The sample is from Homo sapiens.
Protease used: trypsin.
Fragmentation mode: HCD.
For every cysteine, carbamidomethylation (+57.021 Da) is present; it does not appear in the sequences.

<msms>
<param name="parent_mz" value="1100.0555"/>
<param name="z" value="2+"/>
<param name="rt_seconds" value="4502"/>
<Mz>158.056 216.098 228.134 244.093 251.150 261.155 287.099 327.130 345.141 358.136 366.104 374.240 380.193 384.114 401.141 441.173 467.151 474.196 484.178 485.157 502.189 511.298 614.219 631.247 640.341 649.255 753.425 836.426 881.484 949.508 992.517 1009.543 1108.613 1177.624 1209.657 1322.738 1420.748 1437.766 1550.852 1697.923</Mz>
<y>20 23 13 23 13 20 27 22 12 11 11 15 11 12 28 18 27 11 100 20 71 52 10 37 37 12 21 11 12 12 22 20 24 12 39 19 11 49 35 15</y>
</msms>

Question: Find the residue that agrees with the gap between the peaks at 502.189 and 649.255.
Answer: Delta = 147.066; match: phenylalanine (F) (residue mass 147.068).

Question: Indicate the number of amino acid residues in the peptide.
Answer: The peptide has 18 residues.

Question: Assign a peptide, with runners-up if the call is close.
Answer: [Carbamyl]-NENTFLDLTVQQIEHLNK [firm, 99%]

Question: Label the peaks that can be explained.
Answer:
158.056	b1+
216.098	int(NT)
228.134	int(VQ)
244.093	int(EN)
251.150	int(HL)
261.155	y2+
287.099	b2+
327.130	int(ENT-H2O)
345.141	int(ENT)
374.240	y3+
380.193	int(IEH)
384.114	b3-NH3+
401.141	b3+
474.196	a4+
484.178	b4-H2O+
485.157	b4-NH3+
502.189	b4+
511.298	y4+
631.247	b5-H2O+
640.341	y5+
649.255	b5+
753.425	y6+
881.484	y7+
992.517	y8-NH3+
1009.543	y8+
1108.613	y9+
1209.657	y10+
1322.738	y11+
1420.748	y12-NH3+
1437.766	y12+
1550.852	y13+
1697.923	y14+

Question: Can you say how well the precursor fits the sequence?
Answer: m/z (calc) = 1100.0557; error = -0.1 ppm.

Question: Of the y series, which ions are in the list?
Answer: y2, y3, y4, y5, y6, y7, y8, y9, y10, y11, y12, y13 and y14.

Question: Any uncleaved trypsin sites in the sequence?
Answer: None present.